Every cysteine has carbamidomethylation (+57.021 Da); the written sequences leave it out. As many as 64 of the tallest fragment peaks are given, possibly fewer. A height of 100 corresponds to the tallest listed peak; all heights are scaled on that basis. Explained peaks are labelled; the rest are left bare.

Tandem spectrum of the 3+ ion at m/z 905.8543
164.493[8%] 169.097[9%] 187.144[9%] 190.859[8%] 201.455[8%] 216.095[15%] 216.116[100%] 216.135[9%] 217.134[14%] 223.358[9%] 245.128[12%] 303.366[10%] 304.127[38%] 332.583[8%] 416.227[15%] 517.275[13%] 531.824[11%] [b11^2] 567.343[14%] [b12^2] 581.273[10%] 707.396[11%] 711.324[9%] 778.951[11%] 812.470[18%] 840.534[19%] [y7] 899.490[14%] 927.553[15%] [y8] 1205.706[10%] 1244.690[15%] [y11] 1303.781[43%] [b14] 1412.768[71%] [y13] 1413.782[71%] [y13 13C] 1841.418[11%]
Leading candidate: GVAGALRPLVQAAVPATSESPVLDLKR
Estimated probability: 60%
Neutral mass: 2714.541 Da

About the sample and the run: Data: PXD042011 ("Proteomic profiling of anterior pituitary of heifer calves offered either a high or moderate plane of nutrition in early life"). The sample derives from Bos taurus. The study asks how an enhanced plane of nutrition in early life affects the anterior pituitary proteome of heifer calves. Calves were fed a high or moderate plane of nutrition from 3 to 21 weeks of age. Anterior pituitary tissue was then harvested for label-free proteomics. Sample conditions: material: anterior pituitary; time: 21 weeks of age. The protease here was trypsin. Precursors were fragmented using HCD; instrument: Q Exactive HF.